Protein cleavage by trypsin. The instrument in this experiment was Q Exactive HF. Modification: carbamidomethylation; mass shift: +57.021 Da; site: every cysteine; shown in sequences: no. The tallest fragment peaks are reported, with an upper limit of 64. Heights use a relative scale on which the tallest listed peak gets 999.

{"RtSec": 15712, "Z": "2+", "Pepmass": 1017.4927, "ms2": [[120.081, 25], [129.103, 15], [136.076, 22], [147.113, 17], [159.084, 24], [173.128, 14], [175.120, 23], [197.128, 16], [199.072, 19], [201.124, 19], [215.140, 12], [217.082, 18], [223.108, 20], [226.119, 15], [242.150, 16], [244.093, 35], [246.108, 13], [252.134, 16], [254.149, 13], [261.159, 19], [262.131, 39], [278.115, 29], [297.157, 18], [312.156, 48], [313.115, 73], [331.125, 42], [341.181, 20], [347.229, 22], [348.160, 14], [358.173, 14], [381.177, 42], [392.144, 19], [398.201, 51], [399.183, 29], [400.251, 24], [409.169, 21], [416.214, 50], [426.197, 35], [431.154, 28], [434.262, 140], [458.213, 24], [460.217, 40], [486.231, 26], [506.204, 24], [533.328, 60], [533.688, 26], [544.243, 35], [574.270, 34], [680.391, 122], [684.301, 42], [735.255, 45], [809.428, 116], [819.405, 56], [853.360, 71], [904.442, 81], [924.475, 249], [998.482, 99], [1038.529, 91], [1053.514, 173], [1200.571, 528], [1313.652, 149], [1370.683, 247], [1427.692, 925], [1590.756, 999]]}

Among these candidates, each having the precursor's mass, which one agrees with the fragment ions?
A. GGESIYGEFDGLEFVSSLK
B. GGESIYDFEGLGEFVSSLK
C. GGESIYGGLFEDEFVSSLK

Answer: C

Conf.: 99%
Marked peaks:
ion	m/z
F immonium	120.081
y1-H2O	129.103
Y immonium	136.076
y1	147.113
int SI-CO	173.128
int ES-H2O	199.072
int SI	201.124
int ES	217.082
b3	244.093
int LF	261.159
int YGG	278.115
b4-H2O	313.115
b4	331.125
y3	347.229
int FED	392.144
b5-H2O	426.197
y4	434.262
y5	533.328
y6	680.391
y7	809.428
y8	924.475
y9	1053.514
y10	1200.571
y11	1313.652
y12	1370.683
y13	1427.692
y14	1590.756